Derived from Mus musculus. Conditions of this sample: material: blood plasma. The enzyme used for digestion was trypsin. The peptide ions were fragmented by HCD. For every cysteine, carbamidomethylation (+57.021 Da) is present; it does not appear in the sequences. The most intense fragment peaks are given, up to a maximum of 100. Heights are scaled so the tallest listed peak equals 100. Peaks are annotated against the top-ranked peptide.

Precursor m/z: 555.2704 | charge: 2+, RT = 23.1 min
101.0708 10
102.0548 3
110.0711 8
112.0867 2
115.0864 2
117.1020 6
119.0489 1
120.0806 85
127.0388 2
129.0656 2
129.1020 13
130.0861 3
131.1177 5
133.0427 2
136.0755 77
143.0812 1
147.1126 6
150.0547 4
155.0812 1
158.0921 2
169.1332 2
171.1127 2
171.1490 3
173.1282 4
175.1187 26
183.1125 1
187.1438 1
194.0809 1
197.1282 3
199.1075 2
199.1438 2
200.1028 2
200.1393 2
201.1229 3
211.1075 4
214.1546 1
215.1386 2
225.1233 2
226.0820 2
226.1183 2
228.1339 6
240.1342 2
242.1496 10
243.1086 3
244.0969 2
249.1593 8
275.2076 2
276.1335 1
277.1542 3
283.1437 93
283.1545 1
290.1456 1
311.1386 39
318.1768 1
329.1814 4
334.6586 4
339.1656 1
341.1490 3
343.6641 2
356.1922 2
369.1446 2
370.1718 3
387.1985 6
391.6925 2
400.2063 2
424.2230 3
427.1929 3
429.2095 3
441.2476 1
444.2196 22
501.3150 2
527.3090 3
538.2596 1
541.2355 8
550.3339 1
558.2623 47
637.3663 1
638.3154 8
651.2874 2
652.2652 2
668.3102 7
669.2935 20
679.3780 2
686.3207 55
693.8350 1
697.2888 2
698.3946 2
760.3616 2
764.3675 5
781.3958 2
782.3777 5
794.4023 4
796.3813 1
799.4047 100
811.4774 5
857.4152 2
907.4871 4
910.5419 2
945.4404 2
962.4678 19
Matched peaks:
175.1187  y1
290.1456  y2
387.1985  y3
444.2196  y4
558.2623  y5
686.3207  y6
343.6641  y6++
799.4047  y7
400.2063  y7++
962.4678  y8
311.1386  b2
424.2230  b3
158.0921  y1-NH3
370.1718  y3-NH3
427.1929  y4-NH3
541.2355  y5-NH3
668.3102  y6-H2O
669.2935  y6-NH3
334.6586  y6-H2O++
781.3958  y7-H2O
782.3777  y7-NH3
391.6925  y7-NH3++
945.4404  y8-NH3
283.1437  a2
155.0812  int. GP
214.1546  int. LQ-CO
242.1496  int. LQ
243.1086  int. QN
249.1593  int. YL-CO
277.1542  int. YL
356.1922  int. LQN
101.0708  immonium Q
112.0867  immonium R-NH3
120.0806  immonium F
136.0755  immonium Y
Sequence: FYLQNGPDR (prob. 99%)
Mods: none
Elemental formula: C50H72N14O15
Theoretical neutral mass: 1108.5302 Da
Matched intensity: 79%
Bond coverage: 8 of 8
Organism: Mus musculus
Measured neutral mass: 1108.526 Da
Peptide ends: one end was not made by the enzyme